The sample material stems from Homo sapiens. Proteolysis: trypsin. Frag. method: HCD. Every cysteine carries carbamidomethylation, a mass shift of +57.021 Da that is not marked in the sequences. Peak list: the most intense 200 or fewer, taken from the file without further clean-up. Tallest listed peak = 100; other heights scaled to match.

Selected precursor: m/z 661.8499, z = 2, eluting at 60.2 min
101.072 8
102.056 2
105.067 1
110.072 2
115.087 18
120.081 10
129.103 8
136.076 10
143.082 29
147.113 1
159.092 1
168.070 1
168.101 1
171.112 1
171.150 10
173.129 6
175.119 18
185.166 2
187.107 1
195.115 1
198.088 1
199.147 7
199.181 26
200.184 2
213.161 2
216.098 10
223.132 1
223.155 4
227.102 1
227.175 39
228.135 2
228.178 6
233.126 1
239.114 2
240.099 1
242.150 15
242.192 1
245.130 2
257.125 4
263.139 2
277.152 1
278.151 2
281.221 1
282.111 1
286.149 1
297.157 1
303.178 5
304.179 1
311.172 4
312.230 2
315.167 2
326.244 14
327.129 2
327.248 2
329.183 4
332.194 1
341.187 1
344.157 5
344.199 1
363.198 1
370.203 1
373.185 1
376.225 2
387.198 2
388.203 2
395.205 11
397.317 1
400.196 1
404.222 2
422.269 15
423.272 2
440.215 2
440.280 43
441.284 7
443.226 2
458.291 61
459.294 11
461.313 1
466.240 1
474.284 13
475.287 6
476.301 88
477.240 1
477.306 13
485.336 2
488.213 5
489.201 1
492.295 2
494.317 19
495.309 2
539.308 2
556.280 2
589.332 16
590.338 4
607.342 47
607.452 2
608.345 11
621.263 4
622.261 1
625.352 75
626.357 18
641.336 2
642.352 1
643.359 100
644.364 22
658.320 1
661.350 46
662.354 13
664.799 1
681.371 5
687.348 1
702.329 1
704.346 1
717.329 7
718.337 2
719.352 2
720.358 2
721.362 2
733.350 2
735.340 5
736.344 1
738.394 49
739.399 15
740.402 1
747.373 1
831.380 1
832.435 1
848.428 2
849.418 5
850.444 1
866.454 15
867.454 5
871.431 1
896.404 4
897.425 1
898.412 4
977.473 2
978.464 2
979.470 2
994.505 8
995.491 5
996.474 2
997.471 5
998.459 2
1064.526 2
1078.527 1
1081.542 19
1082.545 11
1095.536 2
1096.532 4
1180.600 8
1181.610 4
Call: [Carbamyl]-VVSQQPFVGYR (90%)
Mods: carbamylation on the N-terminus | Chemical formula: C60H91N17O17 | Precursor error: +5.6 ppm | Protein: Long-chain fatty acid transport protein 5 (SLC27A5, Q9Y2P5) | Location: 499-509 | Taxon: Homo sapiens | Observed mass: 1321.685 Da
Peak assignments: 175.119: y_1 | 395.205: y_3 | 641.336: y_5 | 738.394: y_6 | 866.454: y_7 | 994.505: y_8 | 1081.542: y_9 | 1180.600: y_10 | 143.082: b_1 | 242.150: b_2 | 329.183: b_3 | 477.240: y_4-NH3 | 849.418: y_7-NH3 | 977.473: y_8-NH3 | 1064.526: y_9-NH3 | 311.172: b_3-H2O | 440.215: b_4-NH3 | 115.087: a_1 | 297.157: VSQ-H2O internal | 315.167: VSQ internal | 344.157: SQQ internal | 344.199: PFV internal | 373.185: QPF internal | 443.226: VSQQ internal | 101.072: imm(Q) | 120.081: imm(F) | 136.076: imm(Y) | 739.399: y_6 isotope | 740.402: y_6 2nd isotope | 867.454: y_7 isotope | 1082.545: y_9 isotope | 1181.610: y_10 isotope